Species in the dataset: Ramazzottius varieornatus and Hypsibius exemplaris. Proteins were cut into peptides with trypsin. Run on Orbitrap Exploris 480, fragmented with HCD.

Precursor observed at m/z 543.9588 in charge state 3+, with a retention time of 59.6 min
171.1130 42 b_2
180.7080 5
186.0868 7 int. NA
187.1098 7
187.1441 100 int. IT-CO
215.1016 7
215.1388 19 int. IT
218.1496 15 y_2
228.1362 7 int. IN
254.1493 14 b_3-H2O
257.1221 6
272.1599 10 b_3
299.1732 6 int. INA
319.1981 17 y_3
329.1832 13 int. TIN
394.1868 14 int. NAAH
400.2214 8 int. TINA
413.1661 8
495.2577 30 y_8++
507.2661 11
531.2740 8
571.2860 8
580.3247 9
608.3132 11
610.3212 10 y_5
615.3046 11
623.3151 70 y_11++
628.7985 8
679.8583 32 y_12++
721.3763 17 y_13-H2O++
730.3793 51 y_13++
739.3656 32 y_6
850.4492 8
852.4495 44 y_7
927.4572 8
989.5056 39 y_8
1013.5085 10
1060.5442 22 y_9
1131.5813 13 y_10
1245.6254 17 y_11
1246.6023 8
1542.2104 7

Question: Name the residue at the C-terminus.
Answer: Residue: lysine (K).

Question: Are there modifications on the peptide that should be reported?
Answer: The answer is no.

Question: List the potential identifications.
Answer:
#1 GITINAAHIEYQTAK [99%]

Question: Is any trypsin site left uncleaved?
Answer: There are none.

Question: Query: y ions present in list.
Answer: y2, y3, y5, y6, y7, y8, y9, y10, y11, y12 and y13.

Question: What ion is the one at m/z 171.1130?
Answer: m/z 171.1130 represents b_2, namely the first 2 residues (GI), charge 1+.

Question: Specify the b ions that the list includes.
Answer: b2 and b3.